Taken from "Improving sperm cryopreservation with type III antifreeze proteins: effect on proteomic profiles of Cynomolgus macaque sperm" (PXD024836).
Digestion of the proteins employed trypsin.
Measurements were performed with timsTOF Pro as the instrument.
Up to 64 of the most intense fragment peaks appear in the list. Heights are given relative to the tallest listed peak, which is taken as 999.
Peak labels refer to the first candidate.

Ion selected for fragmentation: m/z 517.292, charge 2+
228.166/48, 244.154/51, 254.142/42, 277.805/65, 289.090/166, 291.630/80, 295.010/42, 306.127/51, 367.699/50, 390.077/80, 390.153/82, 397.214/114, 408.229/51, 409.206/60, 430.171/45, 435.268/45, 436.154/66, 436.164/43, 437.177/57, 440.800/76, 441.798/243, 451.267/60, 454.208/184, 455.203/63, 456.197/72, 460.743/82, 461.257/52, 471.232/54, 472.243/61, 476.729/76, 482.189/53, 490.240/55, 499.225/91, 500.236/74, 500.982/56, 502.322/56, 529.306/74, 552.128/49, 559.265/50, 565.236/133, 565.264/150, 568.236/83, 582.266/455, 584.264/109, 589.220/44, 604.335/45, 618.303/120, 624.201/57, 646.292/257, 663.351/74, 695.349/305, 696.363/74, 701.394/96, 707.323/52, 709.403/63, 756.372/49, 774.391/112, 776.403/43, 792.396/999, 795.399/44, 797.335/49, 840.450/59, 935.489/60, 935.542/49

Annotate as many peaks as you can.
y3 +C(+57.02)FK = 454.208, y4 +Q = 582.266, y5 +I = 695.349, y6 +P = 792.396, y3-17 = 437.177, y4-17 = 565.236, QC(+57.02)F internal = 436.164

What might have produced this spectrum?
#1 LKPIQC(+57.02)FK, probability 95%